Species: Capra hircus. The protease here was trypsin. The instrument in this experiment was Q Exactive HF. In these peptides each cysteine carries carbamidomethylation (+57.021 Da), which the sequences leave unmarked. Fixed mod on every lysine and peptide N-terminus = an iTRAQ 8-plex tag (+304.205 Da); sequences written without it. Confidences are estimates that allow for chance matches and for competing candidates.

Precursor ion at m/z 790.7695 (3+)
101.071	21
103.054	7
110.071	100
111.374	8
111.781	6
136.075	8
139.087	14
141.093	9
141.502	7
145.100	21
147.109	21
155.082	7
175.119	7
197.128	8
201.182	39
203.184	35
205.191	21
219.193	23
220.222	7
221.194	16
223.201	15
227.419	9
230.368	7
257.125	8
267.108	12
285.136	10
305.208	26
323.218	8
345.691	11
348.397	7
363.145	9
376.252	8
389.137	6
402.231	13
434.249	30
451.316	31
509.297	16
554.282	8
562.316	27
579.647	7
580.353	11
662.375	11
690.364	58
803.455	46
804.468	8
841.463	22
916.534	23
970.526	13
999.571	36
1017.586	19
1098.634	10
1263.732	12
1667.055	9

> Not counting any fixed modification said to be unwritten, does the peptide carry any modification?
No, none.

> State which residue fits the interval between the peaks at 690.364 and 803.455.
The gap comes to 113.091. The residue that fits is leucine or isoleucine (L/I), residue mass 113.084.

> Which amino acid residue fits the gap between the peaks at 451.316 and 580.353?
With a residue mass of 129.043, glutamate (E) matches the gap of 129.037.

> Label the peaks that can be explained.
101.071 imm. Q
110.071 imm. H
267.108 internal HE
305.208 whole tag
434.249 b1
451.316 y1
554.282 y6(2+)
562.316 b2
580.353 y2
662.375 a3
690.364 b3
803.455 b4
841.463 y4
916.534 b5
970.526 y5
999.571 b6-H2O
1017.586 b6
1098.634 b7-H2O
1263.732 b8

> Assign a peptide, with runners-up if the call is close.
  EQQILTVFHENFEK, near certain, 99%

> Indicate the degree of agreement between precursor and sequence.
Calculation gives m/z 790.7686, hence an error of +1.1 ppm.

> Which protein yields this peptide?
Endoribonuclease LACTB2 (A0A8C2NWF0), residues 330 to 343 (other genes whose proteins hold it: 2).

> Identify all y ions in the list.
y1, y2, y4, y5 and y6.